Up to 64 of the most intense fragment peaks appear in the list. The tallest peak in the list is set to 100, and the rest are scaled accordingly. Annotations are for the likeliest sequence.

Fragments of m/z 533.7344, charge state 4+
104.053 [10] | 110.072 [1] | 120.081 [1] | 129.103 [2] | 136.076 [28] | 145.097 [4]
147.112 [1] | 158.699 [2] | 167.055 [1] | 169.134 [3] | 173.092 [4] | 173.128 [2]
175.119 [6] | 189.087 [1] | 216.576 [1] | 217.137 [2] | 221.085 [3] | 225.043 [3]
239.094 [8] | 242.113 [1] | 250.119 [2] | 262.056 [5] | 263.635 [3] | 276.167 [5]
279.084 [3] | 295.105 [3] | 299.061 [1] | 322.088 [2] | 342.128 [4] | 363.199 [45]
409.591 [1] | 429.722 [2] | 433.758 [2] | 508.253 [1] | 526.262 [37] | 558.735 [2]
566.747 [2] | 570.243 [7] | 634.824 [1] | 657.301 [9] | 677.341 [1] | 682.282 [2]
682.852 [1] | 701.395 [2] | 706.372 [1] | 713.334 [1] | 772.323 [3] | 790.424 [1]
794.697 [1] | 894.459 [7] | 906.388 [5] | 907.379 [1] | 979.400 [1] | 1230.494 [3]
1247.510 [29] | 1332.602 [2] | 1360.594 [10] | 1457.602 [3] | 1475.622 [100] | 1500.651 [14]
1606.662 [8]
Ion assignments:
mz,ion
175.12,y1 +R
276.17,y2 +T
363.20,y3 +S
526.26,y4 +Y
263.64,y4++
657.30,y5 +M
772.32,y6 +D
906.39,b8
566.75,b10++ +PE
1247.51,b11 +D
1360.59,b12 +I
1475.62,b13 +D
1606.66,b14 +M
979.40,b17++ +YST
508.25,y4-H2O
1230.49,b11-NH3
1457.60,b13-H2O
217.14,a2
1332.60,a12
189.09,internal-ST
342.13,internal-PED
570.24,internal-PEDID
104.05,imm M
110.07,imm H
136.08,imm Y
Interpretation: LMDHGQSHPEDIDMYSTR, high, 99%
Modifications: none
Calculated mass: 2130.9099 Da
Cleavages seen: 9 of 17
Protein match: MICOS complex subunit MIC27 (APOOL, Q6UXV4)
Protein positions: 250-267
Measured neutral mass: 2130.908 Da
Order not fixed by the main ion series: L1-H8, P9-E10

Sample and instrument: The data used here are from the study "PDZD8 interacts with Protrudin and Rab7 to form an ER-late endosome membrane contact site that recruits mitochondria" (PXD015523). The sample was sourced from Homo sapiens. Sample details: strain: HCT116; material: cells; treatment: DSP crosslinking; extract: immunoprecipitation, on-bead tryptic digest. For digestion, trypsin was used. Data acquired on Q Exactive Plus. Processing: isotope clusters collapsed and converted to charge 1; other peaks left as measured.